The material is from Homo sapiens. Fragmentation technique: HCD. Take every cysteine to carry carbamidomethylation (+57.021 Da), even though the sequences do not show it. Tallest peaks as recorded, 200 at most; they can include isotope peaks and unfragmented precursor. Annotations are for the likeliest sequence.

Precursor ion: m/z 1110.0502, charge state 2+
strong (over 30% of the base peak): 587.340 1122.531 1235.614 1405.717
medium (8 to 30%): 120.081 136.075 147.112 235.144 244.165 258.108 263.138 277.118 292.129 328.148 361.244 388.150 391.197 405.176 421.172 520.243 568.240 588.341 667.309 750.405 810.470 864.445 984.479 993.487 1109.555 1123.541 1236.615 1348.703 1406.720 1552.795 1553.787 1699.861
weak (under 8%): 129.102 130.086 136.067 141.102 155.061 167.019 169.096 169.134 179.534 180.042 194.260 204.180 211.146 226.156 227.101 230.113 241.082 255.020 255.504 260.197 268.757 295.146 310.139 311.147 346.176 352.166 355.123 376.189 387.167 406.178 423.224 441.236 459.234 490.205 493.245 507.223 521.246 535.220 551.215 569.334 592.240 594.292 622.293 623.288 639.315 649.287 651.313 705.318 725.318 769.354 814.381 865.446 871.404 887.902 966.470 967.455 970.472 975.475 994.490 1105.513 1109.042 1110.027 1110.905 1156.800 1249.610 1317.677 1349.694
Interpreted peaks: 147.112 -> y1 +K | 260.197 -> y2 +L | 361.244 -> y3 +T | 587.340 -> y5 +PE | 750.405 -> y6 +Y | 864.445 -> y7 +N | 993.487 -> y8 +E | 1122.531 -> y9 +E | 1235.614 -> y10 +L | 1348.703 -> y11 +L | 1405.717 -> y12 +G | 1552.795 -> y13 +F | 1699.861 -> y14 +F | 263.138 -> b2 +VY | 391.197 -> b3 +Q | 520.243 -> b4 +E | 667.309 -> b5 +F | 814.381 -> b6 +F | 871.404 -> b7 +G | 984.479 -> b8 +L | 129.102 -> y1-H2O | 130.086 -> y1-NH3 | 569.334 -> y5-H2O | 975.475 -> y8-H2O | 1105.513 -> y9-NH3 | 970.472 -> y16-NH3^2 | 966.470 -> b8-H2O | 967.455 -> b8-NH3 | 235.144 -> a2 | 639.315 -> a5 | 227.101 -> int. PE | 230.113 -> int. QE-CO | 258.108 -> int. QE | 277.118 -> int. EF | 292.129 -> int. YQ | 295.146 -> int. FF | 310.139 -> int. PET-H2O | 328.148 -> int. PET | 352.166 -> int. FFG | 387.167 -> int. QEF-H2O | 405.176 -> int. QEF | 421.172 -> int. YQE | 441.236 -> int. PETL | 568.240 -> int. YQEF | 120.081 -> imm. F | 136.075 -> imm. Y | 406.178 -> int. QEF+i | 521.246 -> b4+i | 588.341 -> y5+i | 865.446 -> y7+i | 994.490 -> y8+i | 1123.541 -> y9+i | 1236.615 -> y10+i | 1406.720 -> y12+i | 1553.787 -> y13+i
Assignment: VYQEFFGLLEENYPETLK
Probability: 99%
Formula: C105H151N21O32
Theoretical neutral mass: 2218.0834 Da
Share of listed intensity explained: 83%
Bonds covered: 15 of 17
Neutral mass: 2218.086 Da
Stretches of unproven order: V1-Y2, P14-E15